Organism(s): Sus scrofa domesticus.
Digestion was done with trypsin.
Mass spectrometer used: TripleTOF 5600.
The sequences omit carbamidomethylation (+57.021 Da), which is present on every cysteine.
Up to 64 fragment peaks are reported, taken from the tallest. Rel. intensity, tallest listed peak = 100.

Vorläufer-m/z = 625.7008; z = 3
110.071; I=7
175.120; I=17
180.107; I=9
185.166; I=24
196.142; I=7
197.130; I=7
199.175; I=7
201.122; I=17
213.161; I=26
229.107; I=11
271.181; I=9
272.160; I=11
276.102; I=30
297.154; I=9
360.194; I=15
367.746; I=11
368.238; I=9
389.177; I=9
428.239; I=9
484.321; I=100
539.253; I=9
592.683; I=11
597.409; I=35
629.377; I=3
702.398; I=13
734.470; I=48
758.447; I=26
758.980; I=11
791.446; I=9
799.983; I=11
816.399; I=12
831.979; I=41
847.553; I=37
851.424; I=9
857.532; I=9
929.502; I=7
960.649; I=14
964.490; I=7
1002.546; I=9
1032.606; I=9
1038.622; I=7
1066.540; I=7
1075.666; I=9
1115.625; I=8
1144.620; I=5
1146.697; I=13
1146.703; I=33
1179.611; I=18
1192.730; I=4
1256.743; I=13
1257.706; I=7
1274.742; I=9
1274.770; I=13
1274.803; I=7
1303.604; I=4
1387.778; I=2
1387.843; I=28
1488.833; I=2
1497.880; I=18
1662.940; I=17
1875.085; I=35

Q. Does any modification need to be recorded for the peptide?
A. Yes. Modification(s): oxidation on M3.

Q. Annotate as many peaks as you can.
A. 175.120 is y1 +R, 484.321 is y4 +PVI, 597.409 is y5 +I, 734.470 is y6 +H, 847.553 is y7 +L, 960.649 is y8 +I, 1075.666 is y9 +D, 1146.697 is y10 +A, 1274.770 is y11 +Q, 1387.843 is y12 +L, 758.447 is y13^2 +Q, 1662.940 is y14 +M[Oxidation], 831.979 is y14^2, 592.683 is y15^3 +L, 213.161 is b2 +VL, 360.194 is b3 +M[Oxidation], 1488.833 is b13, 271.181 is y2-17, 1256.743 is y11-18, 629.377 is y11-17^2, 1497.880 is y13-18, 185.166 is a2, 1875.085 is prec, 197.130 is int PV, 276.102 is int M[Oxidation]Q, 110.071 is imm H

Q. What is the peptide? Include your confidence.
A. VLM[Oxidation]QLQADILHIPVIR (99%)